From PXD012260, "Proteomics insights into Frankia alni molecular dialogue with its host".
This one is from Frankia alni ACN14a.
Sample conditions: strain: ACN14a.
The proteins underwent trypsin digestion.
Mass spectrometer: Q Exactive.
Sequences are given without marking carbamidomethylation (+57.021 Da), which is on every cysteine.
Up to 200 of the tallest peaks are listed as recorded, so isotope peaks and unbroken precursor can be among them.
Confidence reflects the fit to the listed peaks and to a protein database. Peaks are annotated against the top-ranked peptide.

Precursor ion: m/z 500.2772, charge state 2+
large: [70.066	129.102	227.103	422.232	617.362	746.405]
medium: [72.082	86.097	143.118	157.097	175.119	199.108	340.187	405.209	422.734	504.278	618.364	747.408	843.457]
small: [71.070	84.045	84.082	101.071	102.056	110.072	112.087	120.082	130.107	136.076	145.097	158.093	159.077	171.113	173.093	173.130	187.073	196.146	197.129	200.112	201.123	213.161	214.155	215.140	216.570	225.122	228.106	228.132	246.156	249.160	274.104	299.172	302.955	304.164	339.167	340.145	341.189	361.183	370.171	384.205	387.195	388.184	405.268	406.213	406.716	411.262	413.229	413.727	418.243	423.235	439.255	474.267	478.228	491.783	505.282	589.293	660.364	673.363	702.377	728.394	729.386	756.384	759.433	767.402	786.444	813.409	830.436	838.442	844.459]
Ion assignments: 175.119 -> y1, 304.164 -> y2, 405.209 -> y3, 504.278 -> y4, 617.362 -> y5, 746.405 -> y6, 843.457 -> y7, 422.232 -> y7++, 157.097 -> b2, 158.093 -> y1-NH3, 387.195 -> y3-H2O, 388.184 -> y3-NH3, 728.394 -> y6-H2O, 413.229 -> y7-H2O++, 129.102 -> a2, 173.130 -> VT-CO internal, 197.129 -> VP internal, 199.108 -> PE-CO internal, 201.123 -> VT internal, 213.161 -> LV internal, 227.103 -> PE internal, 340.187 -> PEL internal, 439.255 -> VPEL internal, 70.066 -> Imm-P, 72.082 -> Imm-V, 84.045 -> Imm-E-H2O, 86.097 -> Imm-L/I, 102.056 -> Imm-E, 112.087 -> Imm-R-NH3, 71.070 -> Imm-P isotope, 130.107 -> a2 isotope, 200.112 -> PE-CO internal isotope, 228.106 -> PE internal isotope, 341.189 -> PEL internal isotope, 406.213 -> y3 isotope, 413.727 -> y7-H2O++ isotope, 422.734 -> y7++ isotope, 423.235 -> y7++ 2nd isotope, 505.282 -> y4 isotope, 618.364 -> y5 isotope, 747.408 -> y6 isotope, 844.459 -> y7 isotope
Best match: GVPELVTER, confident, 99%
Mods: none; Precursor mass error: +0.2 ppm; Intensity explained: 84%; Bonds covered: 7 of 8; Protein match: Phosphohexose mutases (manB, Q0RR89); Position in protein: 285-293; Protein's organism: Frankia alni; Observed mass: 998.540 Da; Order not fixed by the main ion series: G1-V2